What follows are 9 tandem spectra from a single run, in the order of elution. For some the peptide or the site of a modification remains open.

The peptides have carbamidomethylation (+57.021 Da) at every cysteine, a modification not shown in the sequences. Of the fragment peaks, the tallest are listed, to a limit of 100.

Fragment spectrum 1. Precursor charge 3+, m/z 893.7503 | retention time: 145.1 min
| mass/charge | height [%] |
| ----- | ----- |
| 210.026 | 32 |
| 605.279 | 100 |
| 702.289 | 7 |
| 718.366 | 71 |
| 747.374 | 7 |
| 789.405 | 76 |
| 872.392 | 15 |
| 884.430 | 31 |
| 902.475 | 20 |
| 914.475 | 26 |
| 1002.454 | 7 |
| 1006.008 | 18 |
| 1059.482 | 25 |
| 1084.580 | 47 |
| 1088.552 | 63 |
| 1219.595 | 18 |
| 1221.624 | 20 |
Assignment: VQRGDIM(ox)ADGPSTDMGELALGQNMR picked at isotope +1
Match confidence: high, 90%
Ions assigned: y5 (605.279), y6 (718.366), y7 (789.405), y8 (902.475), b9 (1002.454), b10 (1059.482), y10 (1088.552), y11 (1219.595)

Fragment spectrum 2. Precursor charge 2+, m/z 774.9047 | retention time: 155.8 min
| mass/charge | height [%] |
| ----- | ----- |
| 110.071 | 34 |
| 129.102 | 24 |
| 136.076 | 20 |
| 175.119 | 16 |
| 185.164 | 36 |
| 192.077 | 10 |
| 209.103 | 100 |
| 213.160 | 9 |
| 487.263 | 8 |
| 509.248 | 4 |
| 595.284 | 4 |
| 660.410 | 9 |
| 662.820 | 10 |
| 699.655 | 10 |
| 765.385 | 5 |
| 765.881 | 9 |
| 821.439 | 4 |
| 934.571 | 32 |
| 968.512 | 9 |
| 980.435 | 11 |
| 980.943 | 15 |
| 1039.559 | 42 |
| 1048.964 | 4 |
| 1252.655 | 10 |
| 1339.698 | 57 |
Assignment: AHSNVAFLLGEAYR picked at isotope +1
Match confidence: very high, 99%
Ions assigned: imm(H) (110.071), imm(Y) (136.076), y1 (175.119), b2 (209.103), b5 (509.248), y5 (595.284), p-18^2 (765.385), p-17^2 (765.881), y7 (821.439), y8 (968.512), y9 (1039.559), y11 (1252.655), y12 (1339.698)

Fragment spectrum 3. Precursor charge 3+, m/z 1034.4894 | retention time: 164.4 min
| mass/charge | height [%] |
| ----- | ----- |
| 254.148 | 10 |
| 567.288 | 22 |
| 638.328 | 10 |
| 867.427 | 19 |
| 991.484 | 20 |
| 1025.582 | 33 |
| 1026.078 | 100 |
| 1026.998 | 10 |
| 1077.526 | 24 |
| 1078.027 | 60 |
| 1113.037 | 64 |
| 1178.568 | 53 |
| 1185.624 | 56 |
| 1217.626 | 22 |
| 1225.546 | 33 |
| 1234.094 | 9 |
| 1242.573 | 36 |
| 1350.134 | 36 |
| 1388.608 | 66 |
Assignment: ITGMSQQMATASEQQ(deam)SHVAEDINQQIVR
Match confidence: low, 40%
Close rivals: ITGMSQQMATASEQ(deam)QSHVAEDINQQIVR - low, 40%
The doubt is over which residue is modified.
Ions assigned, assuming the first: b3-18 (254.148), y17^2 (991.484), y18^2 (1026.998), y19^2 (1077.526), y19^2 13C (1078.027), y20^2 (1113.037), y21^2 (1178.568), y10 (1185.624), y22-17^2 (1234.094), y22^2 (1242.573), y24^2 (1350.134)

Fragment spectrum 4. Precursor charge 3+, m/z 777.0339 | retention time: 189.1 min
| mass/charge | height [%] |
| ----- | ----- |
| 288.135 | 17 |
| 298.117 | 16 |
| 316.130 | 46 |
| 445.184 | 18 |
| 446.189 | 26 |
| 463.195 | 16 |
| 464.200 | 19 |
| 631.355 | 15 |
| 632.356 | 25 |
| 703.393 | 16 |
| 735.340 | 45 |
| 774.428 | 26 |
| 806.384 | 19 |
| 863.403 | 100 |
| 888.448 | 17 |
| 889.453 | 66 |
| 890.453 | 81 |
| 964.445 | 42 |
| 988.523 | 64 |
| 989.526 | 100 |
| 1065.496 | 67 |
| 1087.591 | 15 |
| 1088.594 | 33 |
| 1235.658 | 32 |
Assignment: IAEEMTLGFDGVTTGASNDIMR picked at isotope +1
Match confidence: low, 60%
Ions assigned: y6 (735.340), y7 (806.384), y8 (863.403), y9 (964.445), y10 (1065.496)

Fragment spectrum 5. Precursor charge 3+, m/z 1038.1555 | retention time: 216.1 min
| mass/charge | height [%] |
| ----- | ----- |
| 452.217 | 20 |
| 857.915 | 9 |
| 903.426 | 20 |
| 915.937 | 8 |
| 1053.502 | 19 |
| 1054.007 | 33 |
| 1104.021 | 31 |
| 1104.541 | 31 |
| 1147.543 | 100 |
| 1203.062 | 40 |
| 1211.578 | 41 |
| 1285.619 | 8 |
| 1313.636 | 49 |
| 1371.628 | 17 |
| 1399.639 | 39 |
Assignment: AELGDGFQSTYIDNLEVQLDGVDDRADR picked at isotope +1
Match confidence: high, 90%
Ions assigned: y8^2 (452.217), y15^2 (857.915), y8 (903.426), y18^2 (1053.502), y18^2 13C (1054.007), y19^2 (1104.021), y20^2 (1147.543), y21-17^2 (1203.062), y21^2 (1211.578), y23^2 (1313.636), y25^2 (1399.639)

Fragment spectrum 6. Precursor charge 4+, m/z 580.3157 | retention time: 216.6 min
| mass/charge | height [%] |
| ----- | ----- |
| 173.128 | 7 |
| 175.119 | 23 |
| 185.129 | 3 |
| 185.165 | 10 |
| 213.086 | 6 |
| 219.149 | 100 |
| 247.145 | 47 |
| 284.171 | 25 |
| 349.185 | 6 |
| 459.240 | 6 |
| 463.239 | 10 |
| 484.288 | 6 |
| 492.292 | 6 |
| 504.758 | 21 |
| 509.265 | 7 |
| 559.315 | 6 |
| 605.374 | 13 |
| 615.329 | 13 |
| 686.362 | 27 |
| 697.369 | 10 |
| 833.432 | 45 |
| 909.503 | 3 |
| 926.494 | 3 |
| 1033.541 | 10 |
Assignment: FVLPSRLNEVETVFAMTVHK picked at isotope +1
Match confidence: high, 90%
Ions assigned: a2 (219.149), b2 (247.145), y2 (284.171), y4 (484.288), y5 (615.329), y6 (686.362), y7 (833.432), y9 (1033.541)

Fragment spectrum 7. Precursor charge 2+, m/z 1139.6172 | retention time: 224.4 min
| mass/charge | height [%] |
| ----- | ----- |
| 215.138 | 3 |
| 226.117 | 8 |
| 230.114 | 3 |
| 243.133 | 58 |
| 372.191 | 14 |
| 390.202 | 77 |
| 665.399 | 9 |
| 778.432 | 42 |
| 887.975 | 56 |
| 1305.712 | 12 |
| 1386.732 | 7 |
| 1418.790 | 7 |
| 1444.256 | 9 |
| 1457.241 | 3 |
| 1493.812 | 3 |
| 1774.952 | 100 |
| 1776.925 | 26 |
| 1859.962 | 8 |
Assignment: ELFIPQMINLQAVDGVSFKK picked at isotope +1
Match confidence: high, 90%
Ions assigned: a2 (215.138), PQ internal (226.117), b2 (243.133), b3-18 (372.191), b3 (390.202), y6 (665.399), y16^2 (887.975), y12 (1305.712), y13 (1418.790), y16 (1774.952)

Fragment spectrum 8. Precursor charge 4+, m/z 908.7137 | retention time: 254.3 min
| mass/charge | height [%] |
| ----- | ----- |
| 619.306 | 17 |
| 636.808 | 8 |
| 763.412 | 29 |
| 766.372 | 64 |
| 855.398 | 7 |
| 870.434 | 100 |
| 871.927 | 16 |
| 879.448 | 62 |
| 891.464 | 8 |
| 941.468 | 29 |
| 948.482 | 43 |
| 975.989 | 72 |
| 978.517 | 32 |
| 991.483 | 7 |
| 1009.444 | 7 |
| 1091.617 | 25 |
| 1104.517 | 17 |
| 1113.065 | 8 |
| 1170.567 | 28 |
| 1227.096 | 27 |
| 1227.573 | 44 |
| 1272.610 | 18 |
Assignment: TIPGEDYKVSLDPAPQVAQCVDGVLVLFDTQQK picked at isotope +1
Match confidence: very low, 25%
Close rivals: TLPGEDYKVSLDPAPQVAQCVDGVLVLFDTQQK picked at isotope +1 - very low, 25%; TVPGEDYKVSLDPAPQVAQCIDGVLVLFDTQQK picked at isotope +1 - very low, 10%
Ions assigned, assuming the first: y5 (619.306), y6 (766.372), y7 (879.448), b18^2 (941.468), y8 (978.517), y9 (1091.617)

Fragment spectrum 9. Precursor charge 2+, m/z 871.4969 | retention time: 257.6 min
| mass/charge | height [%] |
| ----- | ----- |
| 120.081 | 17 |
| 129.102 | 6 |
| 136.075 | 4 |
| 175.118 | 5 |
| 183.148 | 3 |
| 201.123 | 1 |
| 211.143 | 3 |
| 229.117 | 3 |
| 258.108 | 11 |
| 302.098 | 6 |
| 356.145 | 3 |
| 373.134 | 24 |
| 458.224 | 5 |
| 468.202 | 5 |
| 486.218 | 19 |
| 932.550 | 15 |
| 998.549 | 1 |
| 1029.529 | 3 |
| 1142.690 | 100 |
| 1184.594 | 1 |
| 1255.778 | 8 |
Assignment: IDEGALPLPLFISSIR picked at isotope +1
Match confidence: high, 85%
Ions assigned: imm(F) (120.081), y1 (175.118), LP-28 internal (183.148), a2 (201.123), LP internal (211.143), b2 (229.117), EGA internal (258.108), DEG internal (302.098), DEGA internal (373.134), a5 (458.224), b5 (486.218), y8 (932.550), y10 (1142.690), y11 (1255.778)

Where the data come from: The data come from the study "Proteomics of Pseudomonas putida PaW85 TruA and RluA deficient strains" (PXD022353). The sample originates from Pseudomonas putida KT2440. Cells grown in M9 glucose + casamino acids to mid-log (OD580 ~1.0); whole-cell proteome trypsin digested; label-free LC-MS/MS on Agilent 1200 nanoLC with LTQ Orbitrap XL; MaxQuant/Perseus quantification. The sample: strain: PaW85 (KT2440 isogenic); material: whole cells; genotype: truA deletion; medium: M9 glucose + casamino acids; time: mid-log phase. Protease for the digest: trypsin. For these measurements the instrument was LTQ Orbitrap XL.